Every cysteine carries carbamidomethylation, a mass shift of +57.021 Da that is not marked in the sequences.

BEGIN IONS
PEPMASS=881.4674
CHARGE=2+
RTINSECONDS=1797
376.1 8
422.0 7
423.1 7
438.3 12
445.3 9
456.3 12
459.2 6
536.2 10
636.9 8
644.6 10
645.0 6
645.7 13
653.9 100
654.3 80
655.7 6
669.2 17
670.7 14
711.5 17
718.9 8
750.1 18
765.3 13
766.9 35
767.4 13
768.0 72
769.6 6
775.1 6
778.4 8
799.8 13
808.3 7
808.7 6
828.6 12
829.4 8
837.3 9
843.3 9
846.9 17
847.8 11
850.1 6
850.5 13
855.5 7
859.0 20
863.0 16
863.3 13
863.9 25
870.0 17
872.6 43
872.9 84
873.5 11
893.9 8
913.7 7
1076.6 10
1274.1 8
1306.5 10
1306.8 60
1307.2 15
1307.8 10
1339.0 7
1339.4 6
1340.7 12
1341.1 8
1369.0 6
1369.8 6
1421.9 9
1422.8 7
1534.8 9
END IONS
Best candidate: QVIDPSTSTSQEIKTK
Est. probability: 90%
Mods: none
Theoretical neutral mass: 1760.9156 Da
Mass error: +2.6 ppm
Cleavages seen: 5 of 15
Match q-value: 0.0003
Explained peaks:
376.1,y(3)
438.3,b(4)-H2O
456.3,b(4)
536.2,b(5)-NH3
645.0,y(12)-H2O 2+
653.9,y(12) 2+
711.5,y(13) 2+
768.0,y(14) 2+
828.6,b(8)
829.4,b(8) 13C
872.9,precursor-H2O 2+
1306.8,y(12)
1421.9,y(13)
1422.8,y(13) 13C
1534.8,y(14)

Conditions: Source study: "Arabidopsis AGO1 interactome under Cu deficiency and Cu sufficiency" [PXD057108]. The origin of the sample is Arabidopsis thaliana. The study searches for proteins interacting with ARGONAUTE 1 (AGO1) in Arabidopsis seedlings grown under copper deficiency or copper sufficiency. Twin-Strep-tagged AGO1 complexes from independent transgenic lines were affinity purified and identified by tandem MS, with a TST-GFP line as a control for nonspecific binding. Conditions of this sample: strain: Col-0; material: seedlings; time: 12 days growth; extract: Strep-Tactin affinity purification of TST-AGO1 complexes. The proteins had been digested by trypsin. Fragmentation was carried out by CID, with Orbitrap Fusion as the instrument. Low-resolution MS/MS; allow 0.5 m/z on fragment masses.